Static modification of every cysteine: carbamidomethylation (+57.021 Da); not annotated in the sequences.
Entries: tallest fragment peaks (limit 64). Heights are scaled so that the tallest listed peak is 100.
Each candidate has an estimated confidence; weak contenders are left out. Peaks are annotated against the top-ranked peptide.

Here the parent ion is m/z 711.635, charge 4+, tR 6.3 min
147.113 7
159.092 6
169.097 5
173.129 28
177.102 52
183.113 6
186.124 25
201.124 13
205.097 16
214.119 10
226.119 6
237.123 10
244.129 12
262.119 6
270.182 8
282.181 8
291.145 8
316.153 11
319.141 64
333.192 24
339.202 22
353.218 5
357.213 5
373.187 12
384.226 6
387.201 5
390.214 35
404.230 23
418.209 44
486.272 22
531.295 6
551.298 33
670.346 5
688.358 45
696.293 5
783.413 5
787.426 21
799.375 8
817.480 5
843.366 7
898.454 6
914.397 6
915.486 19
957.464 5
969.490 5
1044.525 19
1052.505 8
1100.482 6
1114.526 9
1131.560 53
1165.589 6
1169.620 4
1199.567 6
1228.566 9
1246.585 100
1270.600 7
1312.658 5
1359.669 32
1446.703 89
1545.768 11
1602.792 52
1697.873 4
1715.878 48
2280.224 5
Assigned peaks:
783.413,y7
969.490,y8 +W
1169.620,y10 +SI
2280.224,y20
915.486,y24+++
201.124,b2 +VT
183.113,b2-H2O
282.181,b3-H2O
1312.658,b23-NH3++
173.129,a2
159.092,immonium W
Assignment: VTVTYADDQLAKLQKSIWMLQAHLA, 90%
Mods: none
Chemical formula: C129H207N33O37S
Bond coverage: 6 of 24
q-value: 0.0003
Protein match: DNA protection during starvation protein (dps, P43313)
Species: Helicobacter pylori
Observed mass: 2842.511 Da
Further peaks fit a co-eluting peptide: GFNVIGVSIDSEQVHFAWK (3+, m/z 711.70): y1 147.113, b2 205.097, b3 319.141, y2 333.192, y3 404.230, b4 418.209, b5 531.295, y4 551.298, y5 688.358, y6 787.426, y8 1044.525, y9 1131.560, y10 1246.585, y11 1359.669, y12 1446.703, y13 1545.768, y14 1602.792, y15 1715.878

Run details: Protein digestion was performed with trypsin.